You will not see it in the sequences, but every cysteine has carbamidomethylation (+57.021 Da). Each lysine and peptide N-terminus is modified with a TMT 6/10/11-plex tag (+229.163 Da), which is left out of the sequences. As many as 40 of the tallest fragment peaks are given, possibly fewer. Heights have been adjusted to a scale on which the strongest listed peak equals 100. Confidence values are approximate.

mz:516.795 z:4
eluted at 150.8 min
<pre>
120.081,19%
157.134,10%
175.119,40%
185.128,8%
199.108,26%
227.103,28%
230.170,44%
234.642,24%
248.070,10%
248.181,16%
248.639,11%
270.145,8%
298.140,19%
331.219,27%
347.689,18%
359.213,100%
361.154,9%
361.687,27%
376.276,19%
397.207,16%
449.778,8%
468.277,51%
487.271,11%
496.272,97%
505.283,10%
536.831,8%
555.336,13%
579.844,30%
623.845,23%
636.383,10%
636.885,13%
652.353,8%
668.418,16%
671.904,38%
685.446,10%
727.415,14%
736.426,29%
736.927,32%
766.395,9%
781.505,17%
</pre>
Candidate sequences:
1. EHPEALSCLLLQLRR, 99%
Share of listed intensity explained: 80% | Cleavages seen: 9 of 14 | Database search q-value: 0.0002 | From protein: Integrator complex subunit 3 (INTS3, Q68E01) | Measured neutral mass: 2063.151 Da
Fragment annotation: y1 175.119, y2 331.219, y5 685.446, y9^2 579.844, y10^2 636.383, y11^2 671.904, y12^2 736.426, b1 359.213, b2 496.272, b2^2 248.639, b4^2 361.687, b5^2 397.207, y4-NH3 555.336, y5-NH3 668.418, y6-NH3 781.505, y12-H2O^2 727.415, a2 468.277, internal AL-CO 157.134, internal AL 185.128, internal PE-CO 199.108, internal PE 227.103, internal SC 248.070, internal PEA 298.140, internal LSC 361.154, intact tag 230.170, y10^2 M+1 636.885, y12^2 M+1 736.927

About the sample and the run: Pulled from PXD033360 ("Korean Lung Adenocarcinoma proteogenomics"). The biological source of the sample is Homo sapiens. Experimental condition: material: lung tissue; clinical group: never-smoker lung adenocarcinoma without EGFR or ALK alteration; extract: tryptic peptides, high-pH reversed-phase fraction, global proteome; fraction: 9. Cleaved with trypsin. MS instrument: Q Exactive | fragmentation: HCD.